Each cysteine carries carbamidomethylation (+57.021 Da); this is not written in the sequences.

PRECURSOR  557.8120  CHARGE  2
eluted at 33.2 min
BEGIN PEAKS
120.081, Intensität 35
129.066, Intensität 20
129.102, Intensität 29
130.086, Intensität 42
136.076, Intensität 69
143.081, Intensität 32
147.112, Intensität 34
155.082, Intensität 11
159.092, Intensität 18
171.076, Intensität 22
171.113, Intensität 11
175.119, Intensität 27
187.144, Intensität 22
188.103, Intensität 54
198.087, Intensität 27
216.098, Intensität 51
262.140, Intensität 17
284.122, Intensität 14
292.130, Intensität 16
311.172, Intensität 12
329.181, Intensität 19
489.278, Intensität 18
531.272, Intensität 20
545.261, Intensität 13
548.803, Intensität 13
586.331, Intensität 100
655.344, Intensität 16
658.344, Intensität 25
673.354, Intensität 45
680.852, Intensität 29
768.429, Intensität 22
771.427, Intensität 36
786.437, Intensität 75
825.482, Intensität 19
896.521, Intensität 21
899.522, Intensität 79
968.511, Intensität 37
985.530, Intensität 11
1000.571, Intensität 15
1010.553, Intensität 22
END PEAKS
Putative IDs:
#1 NTLIIYLDK with a sodium ion in place of a proton (+21.982 Da) (unlocalised) [0.90]
Ions assigned: 129.102: y1-H2O | 130.086: y1-NH3 | 136.076: imm(Y) | 147.112: y1 | 188.103: a2 | 198.087: b2-H2O | 216.098: b2 | 284.122: y2 | 311.172: b3-H2O | 329.181: b3 | 548.803: p-H2O++ | 655.344: y5-H2O | 673.354: y5 | 768.429: y6-H2O | 786.437: y6 | 899.522: y7 | 968.511: b8 | 1000.571: y8

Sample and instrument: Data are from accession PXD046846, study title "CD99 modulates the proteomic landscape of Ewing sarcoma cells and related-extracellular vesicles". The sample derives from Homo sapiens. Sample conditions: strain: TC-71; material: extracellular vesicles from cell culture medium; health: Ewing sarcoma; medium: IMDM with 10% vesicle-depleted fetal bovine serum; time: 24 h conditioning; extract: RIPA lysate, tryptic digest. Proteolysis was carried out with trypsin. These spectra were measured on Q Exactive.